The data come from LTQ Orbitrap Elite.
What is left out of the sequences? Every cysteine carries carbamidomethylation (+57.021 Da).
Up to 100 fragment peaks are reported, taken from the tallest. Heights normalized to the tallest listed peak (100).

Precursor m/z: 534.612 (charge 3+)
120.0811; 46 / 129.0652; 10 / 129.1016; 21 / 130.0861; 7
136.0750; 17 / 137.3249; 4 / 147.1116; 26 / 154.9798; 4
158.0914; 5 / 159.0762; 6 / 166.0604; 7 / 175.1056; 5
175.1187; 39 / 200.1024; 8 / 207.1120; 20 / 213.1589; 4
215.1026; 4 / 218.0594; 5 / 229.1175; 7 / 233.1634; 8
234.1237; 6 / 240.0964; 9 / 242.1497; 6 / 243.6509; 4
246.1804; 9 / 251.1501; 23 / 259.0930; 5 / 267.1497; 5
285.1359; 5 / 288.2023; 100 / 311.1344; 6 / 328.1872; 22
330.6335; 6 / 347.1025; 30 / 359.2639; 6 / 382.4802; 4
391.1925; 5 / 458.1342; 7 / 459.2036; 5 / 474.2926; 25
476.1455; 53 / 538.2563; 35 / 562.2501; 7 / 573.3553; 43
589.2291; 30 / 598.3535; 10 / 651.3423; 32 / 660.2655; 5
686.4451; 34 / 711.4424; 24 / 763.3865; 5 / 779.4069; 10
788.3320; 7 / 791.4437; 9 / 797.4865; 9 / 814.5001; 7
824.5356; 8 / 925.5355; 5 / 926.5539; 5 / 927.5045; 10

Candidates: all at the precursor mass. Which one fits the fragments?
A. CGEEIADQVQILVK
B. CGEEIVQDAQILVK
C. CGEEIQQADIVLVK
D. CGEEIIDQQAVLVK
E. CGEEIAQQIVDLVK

E - CGEEIAQQIVDLVK. Ion types: b and y; matched: 8 for A, 7 for B, 8 for C, 7 for D and 13 for E.

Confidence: very high
Annotation: y_1-H2O (129.1016), y_1-NH3 (130.0861), y_1 (147.1116), b_2 (218.0594), y_2 (246.1804), IVD internal (328.1872), b_3 (347.1025), y_3 (359.2639), b_4-H2O (458.1342), y_4 (474.2926), b_4 (476.1455), y_5 (573.3553), b_5 (589.2291), b_6 (660.2655), y_6 (686.4451), b_7 (788.3320), y_7 (814.5001), y_8-NH3 (925.5355), y_8-NH3 iso1 (926.5539)